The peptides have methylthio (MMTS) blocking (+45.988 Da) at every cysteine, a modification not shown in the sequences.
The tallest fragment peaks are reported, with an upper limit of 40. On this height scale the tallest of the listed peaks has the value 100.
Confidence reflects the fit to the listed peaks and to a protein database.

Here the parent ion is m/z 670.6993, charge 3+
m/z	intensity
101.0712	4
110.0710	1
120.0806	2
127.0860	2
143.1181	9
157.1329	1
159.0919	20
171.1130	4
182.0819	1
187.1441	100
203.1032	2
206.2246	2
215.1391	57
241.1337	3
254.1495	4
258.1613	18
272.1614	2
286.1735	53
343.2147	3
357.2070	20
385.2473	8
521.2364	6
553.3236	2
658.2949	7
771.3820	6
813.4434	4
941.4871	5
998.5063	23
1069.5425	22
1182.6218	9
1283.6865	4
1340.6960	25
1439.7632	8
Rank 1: TLAVWVGTLAGGILHHTTY (tentative, 50%); alternatively TLAVWVGTIAGGILHHTTY (tentative, 50%)
The sequence fits with Ile and with Leu.
Measured neutral mass: 2009.076 Da
Fragment assignments under the best match: immonium H 110.07; internal-AV-CO 143.12; immonium W 159.09; internal-AV 171.11; y1 182.08; a2 187.14; internal-TT 203.10; b2 215.14; internal-GTL-H2O 254.15; internal-GTL 272.16; b3 286.17; b4 385.25; y4 521.24; y5 658.29; y6 771.38; y8 941.49; y9 998.51; y10 1069.54; y11 1182.62; y12 1283.69; y13 1340.70; y14 1439.76

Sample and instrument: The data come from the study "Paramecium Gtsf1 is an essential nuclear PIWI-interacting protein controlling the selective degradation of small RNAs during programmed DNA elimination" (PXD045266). Sample origin: Paramecium triaurelia. Recorded for this sample: strain: 51; material: whole cells; time: about 1.5 h before onset of autogamy; extract: anti-FLAG immunoprecipitation. Protease for the digest: trypsin. The instrument in this experiment was LTQ Orbitrap Elite.